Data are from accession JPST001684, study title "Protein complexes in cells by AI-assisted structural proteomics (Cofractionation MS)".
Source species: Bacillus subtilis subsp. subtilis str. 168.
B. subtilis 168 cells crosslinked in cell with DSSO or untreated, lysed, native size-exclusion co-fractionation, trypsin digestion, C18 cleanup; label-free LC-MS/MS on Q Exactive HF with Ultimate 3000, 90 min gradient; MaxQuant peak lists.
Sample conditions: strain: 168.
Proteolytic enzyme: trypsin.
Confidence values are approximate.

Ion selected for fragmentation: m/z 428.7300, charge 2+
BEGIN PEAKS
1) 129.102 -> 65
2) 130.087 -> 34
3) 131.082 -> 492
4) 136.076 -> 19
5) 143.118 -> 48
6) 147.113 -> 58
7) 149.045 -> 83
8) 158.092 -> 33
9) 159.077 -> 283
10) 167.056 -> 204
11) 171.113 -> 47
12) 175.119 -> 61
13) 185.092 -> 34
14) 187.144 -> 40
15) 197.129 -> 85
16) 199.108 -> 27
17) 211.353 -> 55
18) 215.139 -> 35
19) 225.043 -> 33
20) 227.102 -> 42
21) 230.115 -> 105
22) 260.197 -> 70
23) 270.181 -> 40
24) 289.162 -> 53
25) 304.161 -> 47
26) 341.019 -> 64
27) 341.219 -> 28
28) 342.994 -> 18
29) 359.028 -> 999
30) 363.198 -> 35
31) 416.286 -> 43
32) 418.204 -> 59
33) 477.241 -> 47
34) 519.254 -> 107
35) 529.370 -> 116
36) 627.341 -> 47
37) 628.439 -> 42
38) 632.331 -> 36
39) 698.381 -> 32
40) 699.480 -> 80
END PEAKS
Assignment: (pyro)-QILTENR
Probability correct: 90%
Modified residues: cyclisation to pyroglutamate on the N-terminus
Explained intensity: 11%
Backbone bonds with an ion: 5 of 6
Residues the ladder does not order: Q1-I2
Fragment matches:
519.254	y4
197.129	a2
175.119	y1
418.204	y3
289.162	y2
632.331	y5
158.092	y1-NH3